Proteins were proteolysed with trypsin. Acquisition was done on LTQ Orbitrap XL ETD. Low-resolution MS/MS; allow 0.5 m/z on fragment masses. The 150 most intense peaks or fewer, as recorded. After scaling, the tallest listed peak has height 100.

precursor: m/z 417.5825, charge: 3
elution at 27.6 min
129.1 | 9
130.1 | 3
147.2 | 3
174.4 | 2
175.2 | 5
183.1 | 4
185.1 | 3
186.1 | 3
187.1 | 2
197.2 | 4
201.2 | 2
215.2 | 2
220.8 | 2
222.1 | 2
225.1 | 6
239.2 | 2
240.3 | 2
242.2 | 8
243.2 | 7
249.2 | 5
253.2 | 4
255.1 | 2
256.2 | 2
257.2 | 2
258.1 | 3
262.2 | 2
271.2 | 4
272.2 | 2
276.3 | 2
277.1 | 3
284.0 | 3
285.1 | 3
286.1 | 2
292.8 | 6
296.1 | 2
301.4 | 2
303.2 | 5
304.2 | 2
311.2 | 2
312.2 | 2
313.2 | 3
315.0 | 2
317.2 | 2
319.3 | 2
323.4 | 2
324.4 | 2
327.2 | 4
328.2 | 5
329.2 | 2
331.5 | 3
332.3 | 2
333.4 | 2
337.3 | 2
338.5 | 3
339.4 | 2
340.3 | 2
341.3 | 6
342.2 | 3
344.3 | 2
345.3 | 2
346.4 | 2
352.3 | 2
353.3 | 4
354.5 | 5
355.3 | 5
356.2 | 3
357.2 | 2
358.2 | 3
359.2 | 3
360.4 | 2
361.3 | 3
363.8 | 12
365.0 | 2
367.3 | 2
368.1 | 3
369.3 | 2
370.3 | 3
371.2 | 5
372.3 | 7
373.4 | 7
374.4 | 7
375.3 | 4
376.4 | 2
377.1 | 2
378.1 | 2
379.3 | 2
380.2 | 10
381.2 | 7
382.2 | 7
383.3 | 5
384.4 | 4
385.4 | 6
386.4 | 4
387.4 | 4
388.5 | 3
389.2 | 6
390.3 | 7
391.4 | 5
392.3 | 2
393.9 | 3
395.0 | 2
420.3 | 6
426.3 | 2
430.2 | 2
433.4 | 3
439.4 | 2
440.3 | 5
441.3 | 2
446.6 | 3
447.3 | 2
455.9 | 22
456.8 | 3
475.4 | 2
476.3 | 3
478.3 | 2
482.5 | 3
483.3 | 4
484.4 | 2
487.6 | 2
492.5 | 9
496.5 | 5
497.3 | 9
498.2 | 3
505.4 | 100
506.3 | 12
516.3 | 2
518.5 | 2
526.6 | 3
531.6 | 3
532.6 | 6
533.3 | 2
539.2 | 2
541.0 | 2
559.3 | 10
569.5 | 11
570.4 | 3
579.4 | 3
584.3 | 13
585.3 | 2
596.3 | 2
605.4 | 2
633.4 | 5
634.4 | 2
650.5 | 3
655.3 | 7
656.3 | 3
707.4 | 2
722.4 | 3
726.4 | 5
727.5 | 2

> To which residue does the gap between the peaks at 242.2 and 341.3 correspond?
Delta = 99.1; match: valine (V) (residue mass 99.1).

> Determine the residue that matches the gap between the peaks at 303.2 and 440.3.
Peak-to-peak difference 137.1; matches histidine (H), residue mass 137.1.

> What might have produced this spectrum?
LKVALAASGHQR
Certainty: 0.99

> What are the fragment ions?
mz,ion
242.2,b2
303.2,y2
341.3,b3
363.8,y7²⁺
380.2,y11³⁺
440.3,y3
441.3,y3 13C
455.9,y9²⁺
497.3,y4
498.2,y4 13C
505.4,y10²⁺
569.5,y11²⁺
584.3,y5
585.3,y5 13C
655.3,y6
656.3,y6 13C
726.4,y7
727.5,y7 13C

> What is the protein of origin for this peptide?
RNA-binding protein (TCDM_02013, V5BSU3), residues 114 to 125 (other genes whose proteins hold it: 1).

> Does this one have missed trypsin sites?
1 missed: after K2.